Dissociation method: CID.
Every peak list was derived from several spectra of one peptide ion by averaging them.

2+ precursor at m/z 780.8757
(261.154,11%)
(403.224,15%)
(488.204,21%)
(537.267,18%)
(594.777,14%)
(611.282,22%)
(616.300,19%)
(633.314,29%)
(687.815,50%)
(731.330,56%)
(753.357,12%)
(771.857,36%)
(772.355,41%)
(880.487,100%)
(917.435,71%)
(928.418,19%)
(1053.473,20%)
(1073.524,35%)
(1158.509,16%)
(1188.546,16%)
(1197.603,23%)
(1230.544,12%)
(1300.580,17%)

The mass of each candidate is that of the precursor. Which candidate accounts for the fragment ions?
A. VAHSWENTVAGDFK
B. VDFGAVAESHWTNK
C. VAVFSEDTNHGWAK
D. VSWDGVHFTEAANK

(D)

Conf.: 99%
Fragment ions: 261.154 -> y2, 403.224 -> y4, 488.204 -> b4, 537.267 -> y10 2+, 594.777 -> y11 2+, 633.314 -> y6, 687.815 -> y12 2+, 731.330 -> y13 2+, 771.857 -> precursor-H2O 2+, 772.355 -> precursor-NH3 2+, 917.435 -> y8, 928.418 -> b8, 1073.524 -> y10, 1158.509 -> b10, 1188.546 -> y11, 1300.580 -> b12